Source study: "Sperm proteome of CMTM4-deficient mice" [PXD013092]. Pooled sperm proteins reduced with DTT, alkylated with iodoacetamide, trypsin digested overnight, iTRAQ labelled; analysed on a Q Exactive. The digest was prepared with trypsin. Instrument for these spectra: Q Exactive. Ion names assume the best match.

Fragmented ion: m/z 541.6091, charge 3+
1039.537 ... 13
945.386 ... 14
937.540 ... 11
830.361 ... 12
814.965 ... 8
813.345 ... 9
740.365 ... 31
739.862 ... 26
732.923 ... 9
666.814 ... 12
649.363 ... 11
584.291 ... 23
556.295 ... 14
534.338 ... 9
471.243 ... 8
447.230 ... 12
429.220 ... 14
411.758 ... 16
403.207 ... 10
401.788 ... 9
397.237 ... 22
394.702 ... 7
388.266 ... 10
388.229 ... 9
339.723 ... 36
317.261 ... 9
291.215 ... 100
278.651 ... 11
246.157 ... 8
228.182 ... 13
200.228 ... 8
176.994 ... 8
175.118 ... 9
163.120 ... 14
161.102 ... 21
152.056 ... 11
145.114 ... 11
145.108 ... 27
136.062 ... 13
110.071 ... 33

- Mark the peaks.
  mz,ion
291.215,y1
339.723,y3^2+
397.237,y4^2+
1039.537,y6
447.230,b4
584.291,b5
830.361,b7
945.386,b8
666.814,b10^2+
388.229,y2-H2O
429.220,b4-H2O
556.295,a5
110.071,H immonium
145.108,tag ion

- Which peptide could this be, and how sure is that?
  (itraq4)-GSGTHMN(deam)DK(itraq4)DK(itraq4) (near certain, 98%)

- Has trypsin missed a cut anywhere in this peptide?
  Number missed: 1, directly after K9.

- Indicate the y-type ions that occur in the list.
  y1, y3, y4 and y6.